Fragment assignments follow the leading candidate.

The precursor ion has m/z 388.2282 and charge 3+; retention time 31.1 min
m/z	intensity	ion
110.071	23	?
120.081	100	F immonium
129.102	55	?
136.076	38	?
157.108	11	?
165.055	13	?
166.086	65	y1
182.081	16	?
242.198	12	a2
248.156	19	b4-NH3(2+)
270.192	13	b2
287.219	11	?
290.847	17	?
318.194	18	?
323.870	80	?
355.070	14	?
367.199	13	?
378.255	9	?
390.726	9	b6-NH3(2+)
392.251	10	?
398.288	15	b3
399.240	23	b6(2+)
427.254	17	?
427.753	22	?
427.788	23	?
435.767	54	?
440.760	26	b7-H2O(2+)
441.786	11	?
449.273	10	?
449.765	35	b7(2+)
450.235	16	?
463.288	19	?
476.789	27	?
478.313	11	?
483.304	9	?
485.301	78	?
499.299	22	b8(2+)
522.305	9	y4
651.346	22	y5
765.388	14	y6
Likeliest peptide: RLKNERTVF
ID confidence: firm, 99%
PTMs: none; Molecular formula: C51H87N17O14; Calculated monoisotopic mass: 1161.6618 Da; Error: +0.8 ppm; Matched intensity: 38%; Backbone bonds with an ion: 7 of 8; Protein's organism: Homo sapiens; Precursor neutral mass: 1161.663 Da; Order not fixed by the main ion series: R1-L2

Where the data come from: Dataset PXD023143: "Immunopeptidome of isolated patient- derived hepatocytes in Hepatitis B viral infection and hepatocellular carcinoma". Organism of origin: Homo sapiens. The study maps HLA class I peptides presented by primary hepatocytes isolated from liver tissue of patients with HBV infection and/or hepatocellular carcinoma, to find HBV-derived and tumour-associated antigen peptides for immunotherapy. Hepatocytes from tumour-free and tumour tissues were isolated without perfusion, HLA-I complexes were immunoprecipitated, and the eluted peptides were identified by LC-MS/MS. The sample: extract: HLA-I bound peptides (immunoprecipitation). No digest: the peptides were measured without adding a protease. For these measurements the instrument was Orbitrap Fusion Lumos and fragmentation was done by HCD.